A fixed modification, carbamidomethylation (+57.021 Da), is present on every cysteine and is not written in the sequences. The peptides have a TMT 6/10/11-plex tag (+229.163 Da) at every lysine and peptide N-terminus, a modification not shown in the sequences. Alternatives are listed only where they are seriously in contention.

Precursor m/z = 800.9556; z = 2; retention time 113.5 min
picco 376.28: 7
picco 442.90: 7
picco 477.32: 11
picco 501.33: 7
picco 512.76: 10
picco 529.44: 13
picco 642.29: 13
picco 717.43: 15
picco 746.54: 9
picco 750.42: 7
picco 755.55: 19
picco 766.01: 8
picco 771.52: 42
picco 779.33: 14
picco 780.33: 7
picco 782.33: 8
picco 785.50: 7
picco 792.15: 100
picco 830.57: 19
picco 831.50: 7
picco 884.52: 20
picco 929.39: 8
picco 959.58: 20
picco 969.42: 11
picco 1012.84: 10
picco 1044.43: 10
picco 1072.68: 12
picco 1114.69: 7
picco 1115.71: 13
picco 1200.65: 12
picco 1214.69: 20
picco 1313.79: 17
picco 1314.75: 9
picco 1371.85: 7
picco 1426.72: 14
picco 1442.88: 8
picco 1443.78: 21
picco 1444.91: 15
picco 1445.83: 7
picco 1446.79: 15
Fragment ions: 717.43: y6; 830.57: y7; 959.58: y8; 1072.68: y9; 1200.65: y10; 1314.75: y11; 529.44: b3; 642.29: b4; 771.52: b5; 884.52: b6; 1044.43: b7; 1115.71: b8; 1214.69: b9; 1313.79: b10; 1426.72: b11; 501.33: a3; 792.15: p-H2O++; 831.50: y7 isotope
Hits:
1. GNQLEICAVVLR (confidence 0.99)
PTMs: only the fixed ones
Elemental formula: C66[13C]4H122N19[15N]O20S
Theoretical neutral mass: 1599.8970 Da
Error: -0.2 ppm
Explained intensity: 62%
Bond coverage: 11 of 11
Source protein: Small ribosomal subunit protein uS3m (MRPS24, Q96EL2)
Order taken from the database: none

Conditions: Sample organism: Homo sapiens. The protease used was trypsin. Mass spectrometer Orbitrap Fusion Lumos, fragmentation CID. Fragment tolerance: 0.5 m/z.